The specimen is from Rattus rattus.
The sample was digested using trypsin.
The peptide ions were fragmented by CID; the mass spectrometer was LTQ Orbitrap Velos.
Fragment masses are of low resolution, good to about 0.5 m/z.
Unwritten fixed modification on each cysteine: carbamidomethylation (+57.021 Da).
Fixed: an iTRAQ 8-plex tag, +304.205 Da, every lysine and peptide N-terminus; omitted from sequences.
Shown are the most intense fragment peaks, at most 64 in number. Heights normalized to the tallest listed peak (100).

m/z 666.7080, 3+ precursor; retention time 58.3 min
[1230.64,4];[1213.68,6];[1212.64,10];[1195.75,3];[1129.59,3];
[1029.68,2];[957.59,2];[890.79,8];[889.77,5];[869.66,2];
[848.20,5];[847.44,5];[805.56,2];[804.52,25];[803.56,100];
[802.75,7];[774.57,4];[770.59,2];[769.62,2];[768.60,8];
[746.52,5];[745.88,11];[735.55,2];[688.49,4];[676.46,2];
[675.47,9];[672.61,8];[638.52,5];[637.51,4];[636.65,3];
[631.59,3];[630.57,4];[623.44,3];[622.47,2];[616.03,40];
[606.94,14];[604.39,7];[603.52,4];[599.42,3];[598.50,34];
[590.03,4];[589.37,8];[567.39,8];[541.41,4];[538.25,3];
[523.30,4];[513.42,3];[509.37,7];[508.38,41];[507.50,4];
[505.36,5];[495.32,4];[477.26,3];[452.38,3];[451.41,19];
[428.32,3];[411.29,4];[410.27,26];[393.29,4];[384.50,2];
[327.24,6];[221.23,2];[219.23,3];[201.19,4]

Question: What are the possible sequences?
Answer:
1. AEVAQPGGDTIFGK 99%

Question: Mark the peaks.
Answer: 451.41 -> y1 | 508.38 -> y2 | 768.60 -> y4 | 869.66 -> y5 | 1195.75 -> y9 | 598.50 -> y9++ | 505.36 -> b2 | 604.39 -> b3 | 675.47 -> b4 | 803.56 -> b5 | 957.59 -> b7 | 1129.59 -> b9 | 1230.64 -> b10 | 616.03 -> b10++ | 672.61 -> b11++ | 745.88 -> b12++ | 774.57 -> b13++ | 637.51 -> y3-H2O | 589.37 -> y9-H2O++ | 1212.64 -> b10-H2O | 606.94 -> b10-H2O++ | 452.38 -> y1 iso1 | 509.37 -> y2 iso1 | 676.46 -> b4 iso1 | 769.62 -> y4 iso1 | 804.52 -> b5 iso1